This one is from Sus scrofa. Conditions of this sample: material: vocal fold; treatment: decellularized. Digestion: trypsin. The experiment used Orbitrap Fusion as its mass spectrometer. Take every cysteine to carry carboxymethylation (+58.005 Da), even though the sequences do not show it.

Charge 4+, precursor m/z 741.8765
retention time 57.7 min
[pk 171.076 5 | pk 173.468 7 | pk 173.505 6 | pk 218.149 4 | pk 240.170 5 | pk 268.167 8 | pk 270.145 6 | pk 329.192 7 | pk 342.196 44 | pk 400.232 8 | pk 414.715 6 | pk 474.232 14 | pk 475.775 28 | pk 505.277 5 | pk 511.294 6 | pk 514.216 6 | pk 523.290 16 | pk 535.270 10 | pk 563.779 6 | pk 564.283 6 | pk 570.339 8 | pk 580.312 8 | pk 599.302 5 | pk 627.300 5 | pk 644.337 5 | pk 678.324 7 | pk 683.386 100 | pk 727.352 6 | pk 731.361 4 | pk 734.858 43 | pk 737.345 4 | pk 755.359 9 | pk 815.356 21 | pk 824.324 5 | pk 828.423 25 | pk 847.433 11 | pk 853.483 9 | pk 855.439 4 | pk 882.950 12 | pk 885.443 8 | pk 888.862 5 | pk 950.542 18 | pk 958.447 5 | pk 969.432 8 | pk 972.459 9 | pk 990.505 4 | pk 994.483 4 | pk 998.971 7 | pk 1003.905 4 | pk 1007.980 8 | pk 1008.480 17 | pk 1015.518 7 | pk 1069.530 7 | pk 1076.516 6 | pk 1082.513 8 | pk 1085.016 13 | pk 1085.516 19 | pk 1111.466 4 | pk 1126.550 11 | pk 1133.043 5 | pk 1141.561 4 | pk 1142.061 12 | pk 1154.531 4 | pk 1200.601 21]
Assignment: GPTGPIGPP(+15.99)GPAGQP(+15.99)GDKGESGAPGLP(+15.99)GIAGPR
Reliability: 0.35
Alternatives: none of these [0.65]
Precursor neutral mass: 2963.477 Da
Marked peaks: 683.386 is y7; 342.196 is y7(2+); 475.775 is y10(2+); 1200.601 is b14; 1085.516 is b25(2+)+i; 950.542 is y10; 1008.480 is b23(2+)+i; 523.290 is b6; 1085.016 is b25(2+); 882.950 is y19(2+); 1142.061 is b26(2+)+i; 847.433 is b10; 972.459 is b22(2+); 853.483 is y9; 580.312 is b7; 268.167 is int(GPI); 1007.980 is b23(2+); 570.339 is y6; 400.232 is y4; 998.971 is b23-H2O(2+); 1015.518 is b12; 329.192 is y3; 511.294 is y11(2+); 505.277 is b6-H2O; 1133.043 is b26-NH3(2+); 171.076 is int(P(+15.99)G); 1141.561 is b26(2+)